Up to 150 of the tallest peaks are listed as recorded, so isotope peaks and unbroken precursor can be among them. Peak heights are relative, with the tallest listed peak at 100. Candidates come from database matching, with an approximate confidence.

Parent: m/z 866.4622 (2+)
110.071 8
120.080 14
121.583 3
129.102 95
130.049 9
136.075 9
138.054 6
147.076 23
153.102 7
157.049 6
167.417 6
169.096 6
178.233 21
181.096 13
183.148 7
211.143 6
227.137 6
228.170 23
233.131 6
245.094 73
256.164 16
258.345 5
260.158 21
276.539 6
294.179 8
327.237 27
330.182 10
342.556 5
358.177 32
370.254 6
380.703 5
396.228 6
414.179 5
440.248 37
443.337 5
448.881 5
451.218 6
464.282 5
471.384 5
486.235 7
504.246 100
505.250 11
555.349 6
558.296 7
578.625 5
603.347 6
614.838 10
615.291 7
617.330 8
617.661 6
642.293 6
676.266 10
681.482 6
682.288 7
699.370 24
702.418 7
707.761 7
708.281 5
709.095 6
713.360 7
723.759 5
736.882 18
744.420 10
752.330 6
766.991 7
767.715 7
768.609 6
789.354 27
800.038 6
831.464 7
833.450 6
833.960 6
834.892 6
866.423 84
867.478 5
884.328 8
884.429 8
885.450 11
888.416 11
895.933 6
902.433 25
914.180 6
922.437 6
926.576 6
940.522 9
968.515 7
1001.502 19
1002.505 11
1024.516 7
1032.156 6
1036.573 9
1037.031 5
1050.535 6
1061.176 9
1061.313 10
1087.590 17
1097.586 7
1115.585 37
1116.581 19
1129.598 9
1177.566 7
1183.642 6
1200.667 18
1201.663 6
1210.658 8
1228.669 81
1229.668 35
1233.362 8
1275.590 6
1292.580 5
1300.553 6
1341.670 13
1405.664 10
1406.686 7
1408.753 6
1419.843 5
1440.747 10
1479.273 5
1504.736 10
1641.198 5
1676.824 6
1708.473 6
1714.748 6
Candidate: VKVLDFEHFLPM[Oxidation]LQ, 99%
PTMs: oxidation on M12 | Elemental formula: C82H126N18O21S | Monoisotopic mass: 1730.9066 Da | Explained intensity: 44% | Bonds covered: 11 of 13 | Protein match: Myosin light polypeptide 6 (MYL6, P60660) | Residues: 62-75 | Species: Homo sapiens | Neutral mass: 1730.910 Da | Order not fixed by the main ion series: V1-K2, P11-M12
Matched peaks:
147.076  y1
260.158  y2
504.246  y4
617.330  y5
1177.566  y9
1292.580  y10
1405.664  y11
1504.736  y12
228.170  b2
327.237  b3
555.349  b5
702.418  b6
831.464  b7
968.515  b8
1115.585  b9
558.296  b9++
1228.669  b10
614.838  b10++
736.882  b12++
130.049  y1-NH3
440.248  y4-CH4SO
486.235  y4-H2O
884.429  y7-NH3
1341.670  y11-CH4SO
1440.747  y12-CH4SO
211.143  b2-NH3
1210.658  b10-H2O
1408.753  b12-CH4SO
940.522  a8
1087.590  a9
1200.667  a10
358.177  internal LPM[Oxidation]
414.179  internal FEH
505.250  internal FLPM[Oxidation]
110.071  imm H
120.080  imm F
1116.581  b9 isotope
1201.663  a10 isotope
1229.668  b10 isotope

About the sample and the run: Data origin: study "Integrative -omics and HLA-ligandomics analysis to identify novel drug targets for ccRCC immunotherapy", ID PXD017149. The biological source of the sample is Homo sapiens. Digestion: none; peptides measured without protease treatment. Spectra from LTQ Orbitrap, fragmentation method HCD.